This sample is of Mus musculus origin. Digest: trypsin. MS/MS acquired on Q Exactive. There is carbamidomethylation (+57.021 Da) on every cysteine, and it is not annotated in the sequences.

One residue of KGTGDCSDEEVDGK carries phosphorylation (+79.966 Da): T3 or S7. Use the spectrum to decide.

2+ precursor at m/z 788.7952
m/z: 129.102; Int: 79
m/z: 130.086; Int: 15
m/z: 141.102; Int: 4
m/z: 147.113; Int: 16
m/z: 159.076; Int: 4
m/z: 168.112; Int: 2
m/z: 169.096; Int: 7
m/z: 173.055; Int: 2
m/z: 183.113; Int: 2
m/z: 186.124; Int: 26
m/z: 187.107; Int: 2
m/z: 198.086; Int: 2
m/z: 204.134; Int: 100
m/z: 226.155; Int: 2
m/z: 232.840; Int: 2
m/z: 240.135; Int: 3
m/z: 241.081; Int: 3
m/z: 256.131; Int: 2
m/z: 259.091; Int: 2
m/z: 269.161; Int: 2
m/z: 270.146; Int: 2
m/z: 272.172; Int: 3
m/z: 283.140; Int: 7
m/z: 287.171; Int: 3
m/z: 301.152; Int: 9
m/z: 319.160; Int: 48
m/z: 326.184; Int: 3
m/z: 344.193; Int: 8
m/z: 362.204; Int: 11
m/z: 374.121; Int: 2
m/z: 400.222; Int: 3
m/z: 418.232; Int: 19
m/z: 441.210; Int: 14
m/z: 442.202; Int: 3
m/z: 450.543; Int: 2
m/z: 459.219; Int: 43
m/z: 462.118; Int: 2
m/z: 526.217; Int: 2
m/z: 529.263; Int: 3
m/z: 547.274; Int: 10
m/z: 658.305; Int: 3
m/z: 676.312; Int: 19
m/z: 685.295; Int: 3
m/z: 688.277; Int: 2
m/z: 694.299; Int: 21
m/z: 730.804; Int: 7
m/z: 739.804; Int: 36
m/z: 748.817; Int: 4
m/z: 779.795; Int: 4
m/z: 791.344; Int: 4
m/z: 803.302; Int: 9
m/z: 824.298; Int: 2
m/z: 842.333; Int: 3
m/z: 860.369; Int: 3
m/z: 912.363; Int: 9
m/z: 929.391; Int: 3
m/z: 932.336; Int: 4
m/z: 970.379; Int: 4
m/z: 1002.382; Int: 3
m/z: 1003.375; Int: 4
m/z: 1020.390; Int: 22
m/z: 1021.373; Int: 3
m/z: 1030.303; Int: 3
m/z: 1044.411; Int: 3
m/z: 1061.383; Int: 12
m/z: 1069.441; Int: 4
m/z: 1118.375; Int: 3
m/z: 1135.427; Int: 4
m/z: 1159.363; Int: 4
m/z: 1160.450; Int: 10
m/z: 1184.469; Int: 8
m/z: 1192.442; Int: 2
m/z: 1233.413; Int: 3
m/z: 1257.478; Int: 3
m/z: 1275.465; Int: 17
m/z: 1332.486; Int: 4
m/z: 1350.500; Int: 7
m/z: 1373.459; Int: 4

Fits S7, not T3: b3 at 287.171, b4 at 344.193 and b5 at 459.219. The site is S7, and the peptide is written KGTGDCS[+79.9663]DEEVDGK.

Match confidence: very high
Fragment annotation: 129.102 is y1-H2O, 130.086 is y1-NH3, 147.113 is y1, 159.076 is internal-GT, 168.112 is b2-H2O, 169.096 is b2-NH3, 173.055 is internal-GD, 186.124 is b2, 187.107 is y2-NH3, 204.134 is y2, 241.081 is internal-EE-H2O, 259.091 is internal-EE, 269.161 is b3-H2O, 270.146 is b3-NH3, 287.171 is b3, 301.152 is y3-H2O, 319.160 is y3, 326.184 is b4-H2O, 344.193 is b4, 374.121 is internal-DEE, 400.222 is y4-H2O, 418.232 is y4, 441.210 is b5-H2O, 459.219 is b5, 529.263 is y5-H2O, 547.274 is y5, 658.305 is y6-H2O, 676.312 is y6, 688.277 is b7-H3PO4, 739.804 is prec-H3PO4(2+), 779.795 is prec-H2O(2+), 791.344 is y7, 803.302 is b8-H3PO4, 860.369 is y8-H3PO4, 932.336 is b9-H3PO4, 1020.390 is y9-H3PO4, 1030.303 is b9, 1061.383 is b10-H3PO4, 1118.375 is y9, 1135.427 is y10-H3PO4, 1159.363 is b10, 1160.450 is b11-H3PO4, 1192.442 is y11-H3PO4, 1233.413 is y10, 1275.465 is b12-H3PO4, 1332.486 is b13-H3PO4, 1350.500 is y13-H3PO4, 1373.459 is b12